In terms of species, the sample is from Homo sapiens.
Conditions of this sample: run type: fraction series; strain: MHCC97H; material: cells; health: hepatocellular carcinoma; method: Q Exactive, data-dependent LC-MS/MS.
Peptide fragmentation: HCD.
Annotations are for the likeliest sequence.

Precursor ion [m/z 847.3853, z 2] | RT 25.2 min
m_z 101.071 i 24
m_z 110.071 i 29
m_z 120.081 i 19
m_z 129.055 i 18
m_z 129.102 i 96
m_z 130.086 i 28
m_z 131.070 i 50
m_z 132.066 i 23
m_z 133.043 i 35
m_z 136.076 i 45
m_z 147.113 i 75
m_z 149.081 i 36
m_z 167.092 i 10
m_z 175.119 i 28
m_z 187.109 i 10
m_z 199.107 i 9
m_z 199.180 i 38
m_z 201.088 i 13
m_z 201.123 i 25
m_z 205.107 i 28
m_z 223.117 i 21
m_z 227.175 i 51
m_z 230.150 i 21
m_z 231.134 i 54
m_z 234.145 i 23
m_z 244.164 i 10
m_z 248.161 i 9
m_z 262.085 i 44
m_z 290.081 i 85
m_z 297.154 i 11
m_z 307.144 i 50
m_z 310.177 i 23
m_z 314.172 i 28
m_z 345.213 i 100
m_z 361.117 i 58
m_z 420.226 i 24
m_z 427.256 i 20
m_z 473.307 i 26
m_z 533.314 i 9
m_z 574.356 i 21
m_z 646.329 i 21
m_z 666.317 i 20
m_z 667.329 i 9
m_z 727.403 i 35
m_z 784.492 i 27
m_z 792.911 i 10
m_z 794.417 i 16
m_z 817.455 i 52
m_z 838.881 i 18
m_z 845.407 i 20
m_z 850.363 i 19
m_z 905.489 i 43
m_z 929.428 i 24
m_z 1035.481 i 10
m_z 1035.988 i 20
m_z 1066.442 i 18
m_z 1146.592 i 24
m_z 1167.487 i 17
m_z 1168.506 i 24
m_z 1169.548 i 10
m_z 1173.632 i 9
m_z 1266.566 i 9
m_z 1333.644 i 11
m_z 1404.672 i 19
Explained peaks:
mz,ion
147.11,y1
248.16,y2
345.21,y3
473.31,y4
574.36,y5
817.46,y7
1173.63,y10
1333.64,y11
667.33,y11++
290.08,b2
361.12,b3
129.10,y1-H2O
130.09,y1-NH3
230.15,y2-H2O
231.13,y2-NH3
133.04,a1
262.09,a2
838.88,precursor-NH3++
101.07,imm Q
Candidate sequences:
#1 C[Carbamidomethyl]EAC[Carbamidomethyl]DQLGWTKPTK | high, 99%
Mods: carbamidomethylation on C1 and carbamidomethylation on C4
Formula: C71H112N20O24S2
Monoisotopic mass: 1692.7600 Da
Mass error: -2.3 ppm
Intensity explained: 43%
Bond coverage: 9 of 13
From protein: Probable ATP-dependent RNA helicase DDX47 (DDX47, Q9H0S4)
Taxon: Homo sapiens
Measured neutral mass: 1692.756 Da
Order not fixed by the main ion series: C1-E2, D5-L7, G8-W9